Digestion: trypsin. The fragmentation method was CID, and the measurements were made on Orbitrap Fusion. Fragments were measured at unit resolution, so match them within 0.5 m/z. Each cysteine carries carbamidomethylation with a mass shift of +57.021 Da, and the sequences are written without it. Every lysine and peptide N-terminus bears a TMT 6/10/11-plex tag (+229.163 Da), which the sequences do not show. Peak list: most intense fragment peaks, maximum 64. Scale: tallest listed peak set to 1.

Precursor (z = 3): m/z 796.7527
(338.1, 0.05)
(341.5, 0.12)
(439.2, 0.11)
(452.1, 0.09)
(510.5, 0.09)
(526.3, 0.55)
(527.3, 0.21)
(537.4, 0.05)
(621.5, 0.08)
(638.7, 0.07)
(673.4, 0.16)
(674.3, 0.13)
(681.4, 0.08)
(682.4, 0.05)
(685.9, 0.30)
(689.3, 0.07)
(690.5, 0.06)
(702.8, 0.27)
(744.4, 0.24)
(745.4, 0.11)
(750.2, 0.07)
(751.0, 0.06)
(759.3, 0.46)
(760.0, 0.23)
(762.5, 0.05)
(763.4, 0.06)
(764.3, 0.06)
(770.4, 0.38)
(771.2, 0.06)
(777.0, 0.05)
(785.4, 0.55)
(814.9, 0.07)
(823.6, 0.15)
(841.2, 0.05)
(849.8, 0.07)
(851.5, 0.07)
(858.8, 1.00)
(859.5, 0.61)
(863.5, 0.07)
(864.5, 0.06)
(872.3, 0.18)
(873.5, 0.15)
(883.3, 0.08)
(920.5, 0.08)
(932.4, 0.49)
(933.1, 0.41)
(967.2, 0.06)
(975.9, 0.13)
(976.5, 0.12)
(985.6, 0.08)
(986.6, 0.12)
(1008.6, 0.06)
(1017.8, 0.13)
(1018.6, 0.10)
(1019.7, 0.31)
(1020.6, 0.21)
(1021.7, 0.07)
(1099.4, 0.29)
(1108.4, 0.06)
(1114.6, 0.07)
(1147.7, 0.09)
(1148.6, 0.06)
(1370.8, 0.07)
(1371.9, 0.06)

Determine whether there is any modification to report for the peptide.
None to report.

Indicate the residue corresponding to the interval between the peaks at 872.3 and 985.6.
The difference is 113.3, which corresponds to leucine or isoleucine (L/I), residue mass 113.1.

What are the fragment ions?
858.8 → b_14++
526.3 → y_4+
932.4 → b_15++
759.3 → b_12++
1019.7 → b_8+
702.8 → b_11++
744.4 → y_6+
527.3 → y_4+ M+1
1020.6 → b_8+ M+1
872.3 → y_7+
673.4 → y_5+
975.9 → b_16++
439.2 → y_3+
745.4 → y_6+ M+1
1147.7 → b_9+
510.5 → b_8++
920.5 → b_7+
985.6 → y_8+
863.5 → b_6+
763.4 → y_13++
1148.6 → b_9+ M+1
762.5 → b_5+
338.1 → y_2+

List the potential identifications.
1) FANSLTGVQQQLQAFSTYR | 0.99

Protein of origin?
Spectrin beta chain, erythrocytic (SPTB, P11277), residues 330 to 348.